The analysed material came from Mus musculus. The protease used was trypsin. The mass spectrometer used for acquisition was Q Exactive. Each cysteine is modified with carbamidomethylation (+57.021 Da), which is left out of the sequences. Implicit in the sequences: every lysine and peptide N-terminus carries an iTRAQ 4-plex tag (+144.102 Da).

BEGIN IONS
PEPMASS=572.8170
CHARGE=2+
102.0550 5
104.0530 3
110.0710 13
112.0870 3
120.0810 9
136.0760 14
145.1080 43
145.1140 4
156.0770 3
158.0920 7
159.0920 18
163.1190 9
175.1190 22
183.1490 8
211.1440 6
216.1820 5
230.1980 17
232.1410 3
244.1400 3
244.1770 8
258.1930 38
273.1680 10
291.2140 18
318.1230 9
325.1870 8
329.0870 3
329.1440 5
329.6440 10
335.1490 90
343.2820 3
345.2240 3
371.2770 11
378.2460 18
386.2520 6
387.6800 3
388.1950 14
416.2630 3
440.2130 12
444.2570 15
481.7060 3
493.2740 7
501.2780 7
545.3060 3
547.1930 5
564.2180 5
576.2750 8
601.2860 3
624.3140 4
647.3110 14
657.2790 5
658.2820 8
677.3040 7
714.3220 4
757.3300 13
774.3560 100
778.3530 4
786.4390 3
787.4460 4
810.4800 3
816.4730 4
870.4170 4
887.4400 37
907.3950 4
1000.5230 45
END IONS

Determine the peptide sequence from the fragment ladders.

The precursor is at m/z 572.8170, its charge is 2+, and its neutral mass is 1143.619 Da.

We read the y series from the C-terminus, starting from water plus a proton (19.018):
y1 175.1190: +156.1012 = R
y2 335.1490: +160.0300 = C(+57.02)
y4 564.2180: +229.0690 = a gap (could be D + N, in either order)
y5 677.3040: +113.0860 = L/I
y6 774.3560: +97.0520 = P
y7 887.4400: +113.0840 = L/I
Delta mass, final y ion to intact peptide (MH+): 257.19 = L/I with the terminal +144.10

Reading from the N-terminal end, the b series starts at a proton (1.007):
b1 258.1930: +257.1857 = L/I with the terminal +144.10
b2 371.2770: +113.0840 = L/I
b? 810.4800: +439.2030 = a gap of unknown composition
From the last b ion to the whole peptide (MH+ - H2O): 316.14 = a gap (could be C(+57.02) + R, in either order)

What the steps support is LLPL{229.0690}CR; they leave the rest open. L stands for leucine or isoleucine, which have the same mass.

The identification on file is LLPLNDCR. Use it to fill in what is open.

- ND: calculated 229.070, observed 229.0690
Total: 1143.619 Da calculated, 1143.619 Da from the precursor.

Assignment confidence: 99%
Fragment assignments:
  175.1190 y1
  335.1490 y2
  564.2180 y4
  677.3040 y5
  774.3560 y6
  387.6800 y6^2+
  887.4400 y7
  258.1930 b1
  371.2770 b2
  810.4800 b6
  158.0920 y1-17
  318.1230 y2-17
  547.1930 y4-17
  757.3300 y6-17
  870.4170 y7-17
  230.1980 a1
  343.2820 a2
  183.1490 internal LP-28
  211.1440 internal LP
  325.1870 internal PLN
  440.2130 internal PLND
  112.0870 immonium R-17
  145.1080 cleaved tag